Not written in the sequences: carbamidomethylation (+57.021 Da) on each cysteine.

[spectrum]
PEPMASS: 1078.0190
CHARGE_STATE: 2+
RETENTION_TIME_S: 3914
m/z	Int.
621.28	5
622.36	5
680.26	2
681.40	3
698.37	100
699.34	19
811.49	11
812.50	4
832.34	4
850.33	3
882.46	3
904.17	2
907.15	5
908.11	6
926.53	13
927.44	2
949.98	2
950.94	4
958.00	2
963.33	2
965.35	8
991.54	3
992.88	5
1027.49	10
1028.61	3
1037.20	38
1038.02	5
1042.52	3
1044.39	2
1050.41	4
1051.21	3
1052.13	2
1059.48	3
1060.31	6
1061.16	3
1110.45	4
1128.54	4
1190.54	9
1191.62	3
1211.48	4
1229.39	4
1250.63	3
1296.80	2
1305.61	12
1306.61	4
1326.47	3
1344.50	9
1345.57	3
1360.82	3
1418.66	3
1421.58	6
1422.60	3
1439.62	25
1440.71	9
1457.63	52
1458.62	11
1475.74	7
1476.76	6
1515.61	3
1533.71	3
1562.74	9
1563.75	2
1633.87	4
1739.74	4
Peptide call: SESFAASGLDYTDIPNAQIR
Conf.: 0.99
Competing matches: nothing close
PTMs: none | Molecular formula: C93H143N25O34 | Monoisotopic mass: 2154.0229 Da | Mass error: +0.2 ppm | Intensity explained: 73% | Backbone bonds with an ion: 11 of 19 | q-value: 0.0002 | Residues whose order the peaks leave open: S1-A5, P15-A17, Q18-R20
Assignments: 680.26 b7+, 681.40 y6-NH3+, 698.37 y6+, 699.34 y6+ isotope, 811.49 y7+, 812.50 y7+ isotope, 832.34 b9-H2O+, 850.33 b9+, 926.53 y8+, 927.44 y8+ isotope, 965.35 b10+, 1027.49 y9+, 1028.61 y9+ isotope, 1110.45 b11-H2O+, 1128.54 b11+, 1190.54 y10+, 1191.62 y10+ isotope, 1211.48 b12-H2O+, 1229.39 b12+, 1305.61 y11+, 1306.61 y11+ isotope, 1326.47 b13-H2O+, 1344.50 b13+, 1345.57 b13+ isotope, 1418.66 y12+, 1439.62 b14-H2O+, 1440.71 b14-H2O+ isotope, 1457.63 b14+, 1458.62 b14+ isotope, 1475.74 y13+, 1476.76 y13+ isotope, 1562.74 y14+, 1563.75 y14+ isotope, 1633.87 y15+, 1739.74 b17+

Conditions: Protein digestion was performed with trypsin. Precursors were fragmented using CID. Fragment masses are of low resolution, good to about 0.5 m/z.